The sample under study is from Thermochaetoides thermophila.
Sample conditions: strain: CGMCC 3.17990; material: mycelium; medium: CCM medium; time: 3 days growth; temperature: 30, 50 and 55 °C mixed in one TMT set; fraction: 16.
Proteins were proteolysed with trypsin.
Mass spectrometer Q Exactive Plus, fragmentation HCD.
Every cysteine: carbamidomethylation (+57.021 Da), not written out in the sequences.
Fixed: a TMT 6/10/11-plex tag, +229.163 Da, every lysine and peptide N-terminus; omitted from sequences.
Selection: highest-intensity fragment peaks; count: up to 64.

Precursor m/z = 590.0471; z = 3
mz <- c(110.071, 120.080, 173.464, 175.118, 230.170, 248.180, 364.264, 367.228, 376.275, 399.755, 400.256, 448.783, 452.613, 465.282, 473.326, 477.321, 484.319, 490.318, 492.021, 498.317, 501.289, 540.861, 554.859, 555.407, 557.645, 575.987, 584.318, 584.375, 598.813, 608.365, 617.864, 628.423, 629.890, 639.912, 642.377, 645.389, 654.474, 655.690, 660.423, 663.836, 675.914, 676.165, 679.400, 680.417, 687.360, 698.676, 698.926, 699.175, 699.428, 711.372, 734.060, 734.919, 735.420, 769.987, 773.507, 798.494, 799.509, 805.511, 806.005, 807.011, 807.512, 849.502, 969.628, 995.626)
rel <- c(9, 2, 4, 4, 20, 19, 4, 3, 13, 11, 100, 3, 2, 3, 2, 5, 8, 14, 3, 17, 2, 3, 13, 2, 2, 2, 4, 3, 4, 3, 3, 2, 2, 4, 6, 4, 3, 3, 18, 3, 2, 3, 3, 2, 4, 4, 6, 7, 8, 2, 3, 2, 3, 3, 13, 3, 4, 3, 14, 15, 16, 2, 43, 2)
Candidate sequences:
  PKDPVIAVNK, confident, 99%
Mods: only the fixed ones; Elemental formula: C73[13C]12H145N16[15N]3O20; Calculated mass: 1767.1227 Da; Matched intensity: 54%; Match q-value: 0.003; Species: Chaetomium thermophilum; Neutral mass: 1767.119 Da; Order not shown by the fragments: P1-D3, A7-V8
Matched peaks:
- b3^2+, 400.256
- y7, 969.628
- intact tag, 230.170
- y4, 660.423
- b5^2+, 498.317
- y2, 490.318
- b6^2+, 554.859
- y1, 376.275
- y5, 773.507
- b3, 799.509
- b8^2+, 639.912
- b4^2+, 448.783
- prec-NH3^3+, 584.375
- b5, 995.626